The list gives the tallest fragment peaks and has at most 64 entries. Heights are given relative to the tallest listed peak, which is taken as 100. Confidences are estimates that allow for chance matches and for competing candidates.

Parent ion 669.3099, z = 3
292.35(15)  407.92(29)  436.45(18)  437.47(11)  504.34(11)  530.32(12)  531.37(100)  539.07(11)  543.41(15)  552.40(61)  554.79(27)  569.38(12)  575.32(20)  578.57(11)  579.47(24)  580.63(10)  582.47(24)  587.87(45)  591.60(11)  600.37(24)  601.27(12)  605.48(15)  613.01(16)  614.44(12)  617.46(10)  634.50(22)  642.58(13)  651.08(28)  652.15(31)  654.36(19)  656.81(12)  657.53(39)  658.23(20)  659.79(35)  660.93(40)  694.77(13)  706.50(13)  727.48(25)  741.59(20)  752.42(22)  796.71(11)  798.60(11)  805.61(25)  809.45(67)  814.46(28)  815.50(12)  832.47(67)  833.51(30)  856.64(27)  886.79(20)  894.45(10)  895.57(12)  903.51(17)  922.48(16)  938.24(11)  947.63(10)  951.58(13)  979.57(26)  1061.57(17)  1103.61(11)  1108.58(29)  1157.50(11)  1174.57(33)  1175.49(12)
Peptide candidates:
  ELDEINNQM[Oxidation]APPLQYQS: 60%
Neutral mass: 2004.908 Da
Identified fragments:
* 832.47 = y7
* 903.51 = y8
* 600.37 = b5
* 1103.61 = b9
* 552.40 = b9 2+
* 1174.57 = b10
* 587.87 = b10 2+
* 741.59 = b13 2+
* 805.61 = b14 2+
* 814.46 = y7-H2O
* 543.41 = b9-H2O 2+
* 601.27 = b5 iso1
* 815.50 = y7-H2O iso1
* 833.51 = y7 iso1
* 1175.49 = b10 iso1

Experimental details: Species listed for the study: Bathymodiolus thermophilus and Bathymodiolus azoricus. Sample conditions: material: gill tissue. The digest was prepared with trypsin. Fragments were measured at unit resolution, so match them within 0.5 m/z.